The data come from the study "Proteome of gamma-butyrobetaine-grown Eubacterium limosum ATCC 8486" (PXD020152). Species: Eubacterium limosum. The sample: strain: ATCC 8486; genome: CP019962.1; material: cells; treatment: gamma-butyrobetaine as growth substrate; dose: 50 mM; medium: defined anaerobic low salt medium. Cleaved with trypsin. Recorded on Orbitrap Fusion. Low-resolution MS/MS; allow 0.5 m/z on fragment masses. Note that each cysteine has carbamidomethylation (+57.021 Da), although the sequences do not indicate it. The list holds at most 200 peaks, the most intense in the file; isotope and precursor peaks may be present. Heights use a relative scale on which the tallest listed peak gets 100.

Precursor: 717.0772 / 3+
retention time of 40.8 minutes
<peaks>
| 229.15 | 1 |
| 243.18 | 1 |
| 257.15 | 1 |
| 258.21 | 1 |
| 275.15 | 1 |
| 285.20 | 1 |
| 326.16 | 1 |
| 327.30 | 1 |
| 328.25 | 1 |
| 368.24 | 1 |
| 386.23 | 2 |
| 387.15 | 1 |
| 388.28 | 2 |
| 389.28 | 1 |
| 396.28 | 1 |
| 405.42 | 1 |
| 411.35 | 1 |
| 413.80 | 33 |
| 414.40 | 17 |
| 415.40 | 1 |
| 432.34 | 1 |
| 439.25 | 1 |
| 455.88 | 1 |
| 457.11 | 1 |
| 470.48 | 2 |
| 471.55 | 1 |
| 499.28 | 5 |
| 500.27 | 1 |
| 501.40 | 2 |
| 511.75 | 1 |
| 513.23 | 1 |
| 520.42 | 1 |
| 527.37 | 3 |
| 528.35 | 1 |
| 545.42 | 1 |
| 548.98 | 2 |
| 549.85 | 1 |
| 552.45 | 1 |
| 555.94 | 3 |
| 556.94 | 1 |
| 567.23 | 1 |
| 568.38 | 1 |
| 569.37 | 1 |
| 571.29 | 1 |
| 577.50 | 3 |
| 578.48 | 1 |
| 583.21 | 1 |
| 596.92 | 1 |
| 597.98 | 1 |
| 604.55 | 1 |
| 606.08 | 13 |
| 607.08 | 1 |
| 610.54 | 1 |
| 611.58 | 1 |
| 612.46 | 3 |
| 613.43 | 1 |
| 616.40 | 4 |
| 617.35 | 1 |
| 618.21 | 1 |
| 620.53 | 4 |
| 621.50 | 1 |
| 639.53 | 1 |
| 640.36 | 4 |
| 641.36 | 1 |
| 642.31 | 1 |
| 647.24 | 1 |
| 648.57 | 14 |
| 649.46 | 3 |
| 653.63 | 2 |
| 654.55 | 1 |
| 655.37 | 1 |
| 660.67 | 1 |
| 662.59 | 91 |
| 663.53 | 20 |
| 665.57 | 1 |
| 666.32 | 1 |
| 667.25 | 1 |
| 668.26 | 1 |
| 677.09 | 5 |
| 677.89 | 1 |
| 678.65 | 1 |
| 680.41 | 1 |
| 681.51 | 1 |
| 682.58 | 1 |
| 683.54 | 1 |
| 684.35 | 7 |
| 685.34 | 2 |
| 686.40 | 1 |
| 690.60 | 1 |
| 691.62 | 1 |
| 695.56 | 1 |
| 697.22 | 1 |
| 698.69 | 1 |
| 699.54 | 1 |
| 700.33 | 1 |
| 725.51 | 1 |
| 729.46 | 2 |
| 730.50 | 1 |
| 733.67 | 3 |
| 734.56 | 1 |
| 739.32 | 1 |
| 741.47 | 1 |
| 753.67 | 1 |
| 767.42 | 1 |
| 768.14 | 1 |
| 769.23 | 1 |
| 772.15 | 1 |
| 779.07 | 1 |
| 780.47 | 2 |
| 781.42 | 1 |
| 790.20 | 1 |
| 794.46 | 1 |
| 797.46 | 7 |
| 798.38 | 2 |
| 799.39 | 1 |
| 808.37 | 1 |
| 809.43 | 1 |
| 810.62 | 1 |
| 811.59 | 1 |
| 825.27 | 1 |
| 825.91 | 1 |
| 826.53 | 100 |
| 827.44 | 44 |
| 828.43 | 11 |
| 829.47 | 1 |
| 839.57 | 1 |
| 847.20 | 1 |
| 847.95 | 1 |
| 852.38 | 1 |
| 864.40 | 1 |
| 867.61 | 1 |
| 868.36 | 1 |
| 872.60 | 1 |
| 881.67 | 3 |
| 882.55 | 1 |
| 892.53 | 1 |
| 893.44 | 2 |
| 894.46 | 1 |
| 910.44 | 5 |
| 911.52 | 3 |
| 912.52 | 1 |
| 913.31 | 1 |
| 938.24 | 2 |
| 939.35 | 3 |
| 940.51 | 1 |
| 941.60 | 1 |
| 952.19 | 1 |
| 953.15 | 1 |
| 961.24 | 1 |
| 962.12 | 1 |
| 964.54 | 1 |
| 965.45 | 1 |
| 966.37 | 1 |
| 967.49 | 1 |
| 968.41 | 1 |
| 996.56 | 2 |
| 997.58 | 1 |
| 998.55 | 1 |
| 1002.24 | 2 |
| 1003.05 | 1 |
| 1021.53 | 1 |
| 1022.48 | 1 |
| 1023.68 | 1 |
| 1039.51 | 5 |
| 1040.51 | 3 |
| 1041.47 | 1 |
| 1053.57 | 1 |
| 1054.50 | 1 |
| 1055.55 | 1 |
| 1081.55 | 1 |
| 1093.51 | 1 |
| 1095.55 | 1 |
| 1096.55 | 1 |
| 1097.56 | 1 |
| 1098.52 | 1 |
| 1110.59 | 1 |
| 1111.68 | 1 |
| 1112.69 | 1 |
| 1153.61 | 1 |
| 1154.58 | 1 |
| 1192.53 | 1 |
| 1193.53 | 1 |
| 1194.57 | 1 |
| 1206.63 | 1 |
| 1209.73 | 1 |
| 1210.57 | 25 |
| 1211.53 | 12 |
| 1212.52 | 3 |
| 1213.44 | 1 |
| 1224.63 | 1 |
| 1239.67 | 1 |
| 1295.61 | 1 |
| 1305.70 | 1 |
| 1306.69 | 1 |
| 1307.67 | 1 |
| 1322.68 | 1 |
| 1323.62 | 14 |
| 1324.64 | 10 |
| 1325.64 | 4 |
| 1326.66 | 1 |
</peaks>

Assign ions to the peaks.
* 388.28 = y3
* 616.40 = y5
* 729.46 = y6
* 826.53 = y7
* 413.80 = y7^2
* 470.48 = y8^2
* 996.56 = y9
* 527.37 = y10^2
* 555.94 = y11^2
* 620.53 = y12^2
* 677.09 = y13^2
* 733.67 = y14^2
* 684.35 = b6
* 797.46 = b7
* 910.44 = b8
* 1039.51 = b9
* 577.50 = b11^2
* 1210.57 = b12
* 606.08 = b12^2
* 1323.62 = b13
* 662.59 = b13^2
* 881.67 = b17^2
* 938.24 = b18^2
* 780.47 = b7-NH3
* 389.28 = y3 iso1
* 617.35 = y5 iso1
* 685.34 = b6 iso1
* 730.50 = y6 iso1
* 781.42 = b7-NH3 iso1
* 798.38 = b7 iso1
* 827.44 = y7 iso1
* 997.58 = y9 iso1
* 1040.51 = b9 iso1
* 1211.53 = b12 iso1
* 1324.64 = b13 iso1

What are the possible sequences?
VEVENLLLEGGGIPLDILQK - 0.99